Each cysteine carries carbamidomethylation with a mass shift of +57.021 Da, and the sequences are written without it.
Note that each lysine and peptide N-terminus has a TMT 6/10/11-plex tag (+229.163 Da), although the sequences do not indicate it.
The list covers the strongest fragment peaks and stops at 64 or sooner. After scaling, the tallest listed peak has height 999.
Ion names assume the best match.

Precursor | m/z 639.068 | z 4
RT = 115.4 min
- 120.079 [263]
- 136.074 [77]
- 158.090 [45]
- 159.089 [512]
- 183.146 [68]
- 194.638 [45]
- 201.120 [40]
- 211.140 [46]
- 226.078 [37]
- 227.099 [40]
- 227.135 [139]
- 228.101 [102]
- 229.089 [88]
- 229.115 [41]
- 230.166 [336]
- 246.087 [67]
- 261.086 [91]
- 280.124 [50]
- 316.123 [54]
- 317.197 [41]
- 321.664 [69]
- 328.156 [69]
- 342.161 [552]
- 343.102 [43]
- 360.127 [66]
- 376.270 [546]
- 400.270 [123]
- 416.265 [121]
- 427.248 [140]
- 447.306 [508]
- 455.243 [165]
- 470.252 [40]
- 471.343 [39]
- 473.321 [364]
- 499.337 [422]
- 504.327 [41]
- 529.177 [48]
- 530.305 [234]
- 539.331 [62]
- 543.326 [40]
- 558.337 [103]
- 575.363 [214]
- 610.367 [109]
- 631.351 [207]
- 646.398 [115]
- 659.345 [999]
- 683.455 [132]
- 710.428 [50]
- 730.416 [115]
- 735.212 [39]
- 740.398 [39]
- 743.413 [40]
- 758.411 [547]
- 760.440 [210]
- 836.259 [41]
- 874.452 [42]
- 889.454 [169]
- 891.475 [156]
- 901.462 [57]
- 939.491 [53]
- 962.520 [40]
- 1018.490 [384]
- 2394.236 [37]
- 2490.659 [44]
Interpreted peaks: 159.089 imm W, 201.120 int(EV-CO), 229.089 int(NN), 229.115 int(EV), 230.166 whole tag, 246.087 int(MN), 261.086 int(ME), 316.123 int(EW), 317.197 b1, 328.156 int(NNV), 360.127 int(MNN), 376.270 y1, 416.265 b2, 447.306 y2, 530.305 b3, 558.337 y3-NH3, 575.363 y3, 631.351 a4, 646.398 y4, 659.345 b4, 730.416 a5, 740.398 b5-H2O, 743.413 y5-NH3, 758.411 b5, 760.440 y5, 874.452 y6-NH3, 889.454 b6, 891.475 y6, 1018.490 b7
Ranked matches:
  SVNEVMEWMNNVMNAQAK (0.90)
Modified residues: only the fixed ones
Share of listed intensity explained: 63%
Bond coverage: 13 of 17
Organism: Mus musculus
Stretches of unproven order: W8-V12

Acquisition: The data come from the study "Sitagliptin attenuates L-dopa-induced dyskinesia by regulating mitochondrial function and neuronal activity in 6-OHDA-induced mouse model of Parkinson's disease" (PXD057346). The sample was prepared from Mus musculus. The study tests whether sitagliptin, an antidiabetic drug, reduces L-dopa-induced dyskinesia in a mouse model of Parkinson's disease made by unilateral 6-OHDA lesion. Lesioned mice received L-dopa with vehicle or with sitagliptin for 11 days, and striatal proteomes were compared by TMT 11-plex labelling with high-pH fractionation. Experimental condition: run type: fraction series; material: striatum; mixed conditions: vehicle + L-dopa and sitagliptin + L-dopa; fraction: fraction 05. Proteins were cut into peptides with trypsin. The fragmentation method was HCD, and the measurements were made on Orbitrap Exploris 240.